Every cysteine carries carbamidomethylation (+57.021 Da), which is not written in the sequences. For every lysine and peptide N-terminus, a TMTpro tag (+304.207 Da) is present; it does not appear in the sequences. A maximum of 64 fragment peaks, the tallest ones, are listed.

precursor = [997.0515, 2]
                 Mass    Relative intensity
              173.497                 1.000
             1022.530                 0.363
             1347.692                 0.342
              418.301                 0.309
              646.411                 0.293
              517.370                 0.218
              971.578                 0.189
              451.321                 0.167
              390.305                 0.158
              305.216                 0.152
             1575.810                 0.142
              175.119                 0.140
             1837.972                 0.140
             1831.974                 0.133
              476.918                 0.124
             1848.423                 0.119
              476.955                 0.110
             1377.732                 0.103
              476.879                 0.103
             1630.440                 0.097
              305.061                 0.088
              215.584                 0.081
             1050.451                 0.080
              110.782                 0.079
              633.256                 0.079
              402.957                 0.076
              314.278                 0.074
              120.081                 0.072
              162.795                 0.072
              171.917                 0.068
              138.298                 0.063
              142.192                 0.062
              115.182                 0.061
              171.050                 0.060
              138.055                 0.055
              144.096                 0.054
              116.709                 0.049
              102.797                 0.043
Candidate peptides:
1) LVEPLDYENVITQR	probable, 90%
Theoretical neutral mass: 1992.0852 Da; Error: +1.6 ppm; Intensity explained: 43%; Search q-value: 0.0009; From protein: Dedicator of cytokinesis protein 11 (Dock11, A2AF47); Position in protein: 39-52; Measured neutral mass: 1992.088 Da; Order taken from the database: P4-D6, Y7-N9, V10-Q13
Fragment annotation:
175.119: y1
305.216: intact tag
390.305: a1
418.301: b1
517.370: b2
646.411: b3
971.578: b6
1022.530: y8
1347.692: y11
1377.732: b9
1575.810: y13

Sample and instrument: The sample derives from Mus musculus. The proteins underwent trypsin digestion. MS/MS on Orbitrap Fusion, fragmentation by HCD.